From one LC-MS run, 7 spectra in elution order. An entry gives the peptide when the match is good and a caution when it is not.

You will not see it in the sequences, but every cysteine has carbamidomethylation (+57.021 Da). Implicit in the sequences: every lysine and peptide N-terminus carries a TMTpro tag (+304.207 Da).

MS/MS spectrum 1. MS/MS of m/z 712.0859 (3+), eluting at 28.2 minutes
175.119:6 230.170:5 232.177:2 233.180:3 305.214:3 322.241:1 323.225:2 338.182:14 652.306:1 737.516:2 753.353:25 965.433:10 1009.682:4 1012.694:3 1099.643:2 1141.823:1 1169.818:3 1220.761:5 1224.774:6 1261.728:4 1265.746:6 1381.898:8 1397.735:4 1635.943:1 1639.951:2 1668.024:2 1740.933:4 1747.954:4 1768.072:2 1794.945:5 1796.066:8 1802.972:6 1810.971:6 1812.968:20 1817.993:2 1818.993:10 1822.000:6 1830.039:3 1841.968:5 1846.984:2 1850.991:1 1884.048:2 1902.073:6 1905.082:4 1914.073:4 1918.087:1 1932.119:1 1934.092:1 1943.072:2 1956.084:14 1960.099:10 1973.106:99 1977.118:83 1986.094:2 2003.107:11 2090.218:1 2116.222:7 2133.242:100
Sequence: KKPDTANEYR
Confidence: very strong, 99%
Alternatives: none close
Assignments: y1 = 175.12, y2 = 338.18, y5 = 652.31, y6 = 753.35, y8 = 965.43, y9 = 1397.74, b1 = 737.52, b2 = 1169.82, b4 = 1381.90, b7 = 1668.02, a2 = 1141.82, intact tag = 305.21

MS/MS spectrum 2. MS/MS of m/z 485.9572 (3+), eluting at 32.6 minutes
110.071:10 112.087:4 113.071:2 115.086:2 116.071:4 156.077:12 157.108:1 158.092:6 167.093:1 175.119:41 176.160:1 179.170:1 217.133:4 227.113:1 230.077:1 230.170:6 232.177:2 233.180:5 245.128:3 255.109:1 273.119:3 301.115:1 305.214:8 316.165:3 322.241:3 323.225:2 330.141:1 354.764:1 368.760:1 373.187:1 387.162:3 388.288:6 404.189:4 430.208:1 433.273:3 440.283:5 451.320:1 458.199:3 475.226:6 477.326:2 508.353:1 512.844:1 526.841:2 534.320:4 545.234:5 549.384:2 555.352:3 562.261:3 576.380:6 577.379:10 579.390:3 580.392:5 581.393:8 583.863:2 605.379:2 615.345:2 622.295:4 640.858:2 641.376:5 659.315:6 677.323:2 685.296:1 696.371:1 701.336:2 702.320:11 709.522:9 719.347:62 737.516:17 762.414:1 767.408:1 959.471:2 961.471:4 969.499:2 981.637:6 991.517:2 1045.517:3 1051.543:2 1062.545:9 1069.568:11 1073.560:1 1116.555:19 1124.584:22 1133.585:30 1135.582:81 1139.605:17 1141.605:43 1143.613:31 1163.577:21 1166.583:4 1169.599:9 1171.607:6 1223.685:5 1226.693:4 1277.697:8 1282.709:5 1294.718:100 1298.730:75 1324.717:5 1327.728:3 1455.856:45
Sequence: KPFAGGDR
Confidence: very strong, 99%
Alternatives: none close
Assignments: y1 = 175.12, y4 = 404.19, y5 = 475.23, y6 = 622.30, y7 = 719.35, b1 = 737.52, b3 = 981.64, b4 2+ = 526.84, b5 2+ = 555.35, b6 2+ = 583.86, b7 2+ = 641.38, y1-H2O = 157.11, y1-NH3 = 158.09, y2-NH3 = 273.12, y3-NH3 = 330.14, y4-NH3 = 387.16, y5-NH3 = 458.20, y7-H2O = 701.34, y7-NH3 = 702.32, a1 = 709.52, prec = 1455.86, internal GGD = 230.08, internal AGGD = 301.12, internal PFA = 316.17, internal PFAG = 373.19, internal PFAGG = 430.21, internal PFAGGD = 545.23, immonium R-NH3 = 112.09, intact tag = 305.21

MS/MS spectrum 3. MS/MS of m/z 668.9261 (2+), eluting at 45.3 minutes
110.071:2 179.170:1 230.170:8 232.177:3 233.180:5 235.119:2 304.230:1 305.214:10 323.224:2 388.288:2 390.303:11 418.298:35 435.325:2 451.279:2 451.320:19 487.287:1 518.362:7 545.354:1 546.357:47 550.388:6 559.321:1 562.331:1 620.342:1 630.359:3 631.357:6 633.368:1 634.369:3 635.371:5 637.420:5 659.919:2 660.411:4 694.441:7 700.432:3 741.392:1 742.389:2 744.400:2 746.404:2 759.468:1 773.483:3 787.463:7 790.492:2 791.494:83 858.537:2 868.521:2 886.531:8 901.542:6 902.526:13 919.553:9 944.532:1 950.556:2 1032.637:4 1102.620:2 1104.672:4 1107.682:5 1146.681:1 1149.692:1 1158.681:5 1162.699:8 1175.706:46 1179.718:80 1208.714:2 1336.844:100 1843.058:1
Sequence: LQPGSVK
Confidence: weak, 50%
Alternatives: IQPGSVK (weak, 50%)
Assignments (best match): y1 = 451.32, y2 = 550.39, y3 = 637.42, y4 = 694.44, y5 = 791.49, y6 = 919.55, b1 = 418.30, b2 = 546.36, b4 = 700.43, b5 = 787.46, b6 = 886.53, y5-H2O = 773.48, y6-H2O = 901.54, y6-NH3 = 902.53, y6-H2O 2+ = 451.28, b6-H2O = 868.52, a1 = 390.30, a2 = 518.36, a5 = 759.47, a6 = 858.54, prec-H2O 2+ = 659.92, prec-NH3 2+ = 660.41, prec = 1336.84, intact tag = 305.21

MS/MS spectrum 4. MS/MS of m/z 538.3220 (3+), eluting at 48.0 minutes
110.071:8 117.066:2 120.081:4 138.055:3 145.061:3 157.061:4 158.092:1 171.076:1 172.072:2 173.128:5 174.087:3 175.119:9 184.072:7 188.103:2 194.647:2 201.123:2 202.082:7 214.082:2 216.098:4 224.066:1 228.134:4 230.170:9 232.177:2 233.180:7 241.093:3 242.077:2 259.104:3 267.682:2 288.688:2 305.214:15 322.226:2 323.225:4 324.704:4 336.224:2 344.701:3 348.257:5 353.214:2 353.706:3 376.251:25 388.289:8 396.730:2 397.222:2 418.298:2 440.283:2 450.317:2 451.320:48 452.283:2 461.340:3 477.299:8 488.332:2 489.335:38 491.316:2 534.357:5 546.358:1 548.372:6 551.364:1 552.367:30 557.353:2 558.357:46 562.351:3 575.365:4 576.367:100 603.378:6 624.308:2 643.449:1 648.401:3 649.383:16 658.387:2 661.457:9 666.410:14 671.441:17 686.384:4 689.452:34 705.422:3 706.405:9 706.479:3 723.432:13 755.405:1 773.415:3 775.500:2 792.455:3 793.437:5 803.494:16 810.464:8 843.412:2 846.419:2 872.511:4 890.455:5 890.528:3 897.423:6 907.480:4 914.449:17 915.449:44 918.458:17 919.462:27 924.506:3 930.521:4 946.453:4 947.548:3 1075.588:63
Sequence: ALSINSGNTK
Confidence: very strong, 99%
Alternatives: none close
Assignments: y1 = 451.32, y2 = 552.37, y3 = 666.41, y4 = 723.43, y5 = 810.46, y6 = 924.51, b1 = 376.25, b2 = 489.34, b3 = 576.37, b4 = 689.45, b5 = 803.49, b6 = 890.53, b7 = 947.55, y2-H2O = 534.36, y2-H2O 2+ = 267.68, y3-H2O = 648.40, y3-NH3 = 649.38, y3-H2O 2+ = 324.70, y4-H2O = 705.42, y4-NH3 = 706.41, y4-H2O 2+ = 353.21, y4-NH3 2+ = 353.71, y5-H2O = 792.46, y5-NH3 = 793.44, y5-H2O 2+ = 396.73, y5-NH3 2+ = 397.22, y6-NH3 = 907.48, b3-H2O = 558.36, b4-H2O = 671.44, b6-H2O = 872.51, b7-NH3 = 930.52, a1 = 348.26, a2 = 461.34, a3 = 548.37, a4 = 661.46, a5 = 775.50, internal SG-CO = 117.07, internal SG = 145.06, internal GN = 172.07, internal LS-CO = 173.13, internal NS-CO = 174.09, internal NS-H2O = 184.07, internal NT-CO = 188.10, internal LS = 201.12, internal NS = 202.08, internal NT = 216.10, internal IN = 228.13, internal NSG-H2O = 241.09, internal NSG = 259.10, intact tag = 305.21

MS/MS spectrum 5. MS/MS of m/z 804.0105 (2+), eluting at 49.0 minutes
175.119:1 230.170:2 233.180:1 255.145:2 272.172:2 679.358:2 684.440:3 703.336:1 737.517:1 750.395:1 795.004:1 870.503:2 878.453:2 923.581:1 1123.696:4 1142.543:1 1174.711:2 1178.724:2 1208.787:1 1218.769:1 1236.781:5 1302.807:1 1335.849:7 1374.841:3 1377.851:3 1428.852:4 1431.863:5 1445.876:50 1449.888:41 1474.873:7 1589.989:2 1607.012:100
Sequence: KGELSIVPR
Confidence: strong, 90%
Alternatives: none close
Assignments: y1 = 175.12, y2 = 272.17, y6 = 684.44, y8 = 870.50, b1 = 737.52, b3 = 923.58, b5 = 1123.70, b6 = 1236.78, b7 = 1335.85, y2-NH3 = 255.15, b6-H2O = 1218.77, a6 = 1208.79, prec-H2O 2+ = 795.00, prec = 1607.01

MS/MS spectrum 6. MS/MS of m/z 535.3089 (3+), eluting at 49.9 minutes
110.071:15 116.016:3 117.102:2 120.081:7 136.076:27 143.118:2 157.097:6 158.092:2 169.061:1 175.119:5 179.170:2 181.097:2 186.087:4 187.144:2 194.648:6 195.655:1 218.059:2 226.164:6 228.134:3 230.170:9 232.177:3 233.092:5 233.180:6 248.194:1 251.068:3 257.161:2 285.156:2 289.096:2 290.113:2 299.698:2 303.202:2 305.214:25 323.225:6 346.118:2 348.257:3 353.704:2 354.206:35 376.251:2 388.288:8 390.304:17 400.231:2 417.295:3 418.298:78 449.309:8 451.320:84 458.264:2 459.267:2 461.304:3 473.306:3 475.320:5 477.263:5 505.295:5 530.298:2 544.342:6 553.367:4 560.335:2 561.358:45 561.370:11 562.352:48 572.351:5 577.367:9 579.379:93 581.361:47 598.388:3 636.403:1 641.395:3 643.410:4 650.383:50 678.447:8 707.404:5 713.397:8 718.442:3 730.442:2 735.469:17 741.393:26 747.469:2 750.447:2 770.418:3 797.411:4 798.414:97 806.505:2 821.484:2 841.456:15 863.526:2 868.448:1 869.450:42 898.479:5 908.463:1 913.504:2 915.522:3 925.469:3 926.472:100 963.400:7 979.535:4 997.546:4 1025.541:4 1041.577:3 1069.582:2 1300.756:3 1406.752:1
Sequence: IYCGAGVQK
Confidence: very strong, 99%
Alternatives: none close
Assignments: y1 = 451.32, y1 2+ = 226.16, y2 = 579.38, y3 = 678.45, y4 = 735.47, y5 = 806.51, y6 = 863.53, b1 = 418.30, b2 = 581.36, b3 = 741.39, b4 = 798.41, b5 = 869.45, b6 = 926.47, b7 = 1025.54, y2-H2O = 561.37, y2-NH3 = 562.35, y4-NH3 = 718.44, b6-H2O = 908.46, a1 = 390.30, a2 = 553.37, a3 = 713.40, a4 = 770.42, a5 = 841.46, a6 = 898.48, a7 = 997.55, internal GV = 157.10, internal GAG = 186.09, internal CG = 218.06, internal VQ = 228.13, internal GVQ = 285.16, internal CGA = 289.10, internal CGAG = 346.12, immonium Y = 136.08, intact tag = 305.21

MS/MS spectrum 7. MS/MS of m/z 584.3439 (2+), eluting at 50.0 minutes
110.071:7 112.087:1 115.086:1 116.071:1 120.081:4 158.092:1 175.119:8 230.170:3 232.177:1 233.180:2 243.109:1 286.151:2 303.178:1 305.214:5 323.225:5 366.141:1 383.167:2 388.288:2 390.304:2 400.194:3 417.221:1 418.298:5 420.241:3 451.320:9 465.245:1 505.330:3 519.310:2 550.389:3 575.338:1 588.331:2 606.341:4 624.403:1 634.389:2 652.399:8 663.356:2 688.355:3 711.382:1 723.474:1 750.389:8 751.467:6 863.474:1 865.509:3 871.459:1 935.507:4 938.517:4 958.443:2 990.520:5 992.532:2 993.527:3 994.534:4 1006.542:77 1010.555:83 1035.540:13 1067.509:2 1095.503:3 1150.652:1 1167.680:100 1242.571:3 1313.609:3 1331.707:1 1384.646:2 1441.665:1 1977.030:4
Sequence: ISFVNQR
Confidence: strong, 90%
Alternatives: none close
Assignments: y1 = 175.12, y2 = 303.18, y3 = 417.22, y5 = 663.36, y6 = 750.39, b1 = 418.30, b2 = 505.33, b3 = 652.40, b4 = 751.47, b5 = 865.51, y1-NH3 = 158.09, y2-NH3 = 286.15, y3-NH3 = 400.19, b3-H2O = 634.39, a1 = 390.30, a3 = 624.40, a4 = 723.47, prec-H2O 2+ = 575.34, prec = 1167.68, immonium R-NH3 = 112.09, immonium F = 120.08, intact tag = 305.21

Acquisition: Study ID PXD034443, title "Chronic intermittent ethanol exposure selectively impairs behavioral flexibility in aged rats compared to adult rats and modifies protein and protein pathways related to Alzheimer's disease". The sample derives from Rattus norvegicus. The enzyme used for digestion was trypsin. Recorded on Q Exactive HF.